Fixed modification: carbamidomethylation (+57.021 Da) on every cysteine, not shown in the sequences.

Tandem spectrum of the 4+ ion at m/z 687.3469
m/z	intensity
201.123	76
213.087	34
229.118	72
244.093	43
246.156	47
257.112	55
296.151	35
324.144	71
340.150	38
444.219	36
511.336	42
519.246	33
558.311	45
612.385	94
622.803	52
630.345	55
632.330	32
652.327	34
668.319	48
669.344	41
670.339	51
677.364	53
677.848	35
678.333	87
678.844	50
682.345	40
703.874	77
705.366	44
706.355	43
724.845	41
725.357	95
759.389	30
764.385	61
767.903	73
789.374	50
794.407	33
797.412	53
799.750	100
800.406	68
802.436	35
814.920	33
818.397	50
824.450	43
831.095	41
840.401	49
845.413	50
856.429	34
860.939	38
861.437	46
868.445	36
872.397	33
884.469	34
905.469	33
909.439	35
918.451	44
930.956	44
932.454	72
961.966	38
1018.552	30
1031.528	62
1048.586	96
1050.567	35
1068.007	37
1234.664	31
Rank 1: RLQITPDSN[Deamidated]GEQFSSLIQREPSSR (fairly confident)
Mods: deamidation on N9
Formula: C115H188N36O42
Theoretical neutral mass: 2745.3682 Da
Mass error: -3.5 ppm
Intensity explained: 19%
Bonds covered: 8 of 23
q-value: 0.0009
Precursor neutral mass: 2745.358 Da
Fragment matches: {"511.336": "b4", "612.385": "b5", "630.345": "y11(2+)", "703.874": "y12(2+)", "759.389": "y13-NH3(2+)", "767.903": "y13(2+)", "860.939": "y15(2+)", "861.437": "y15(2+)+i", "909.439": "y16-H2O(2+)", "918.451": "y16(2+)", "961.966": "y17(2+)", "1068.007": "y19(2+)"}

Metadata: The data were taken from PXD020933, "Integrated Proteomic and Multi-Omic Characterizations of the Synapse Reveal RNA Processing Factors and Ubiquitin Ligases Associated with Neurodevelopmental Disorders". The study's record names Homo sapiens and Mus musculus. Recorded for this sample: strain: hiPSC-derived induced neurons; material: induced neurons; time: 3 weeks; extract: postsynaptic density fraction. enzyme=trypsin. MS2 spectra: HCD, acquired on Q Exactive.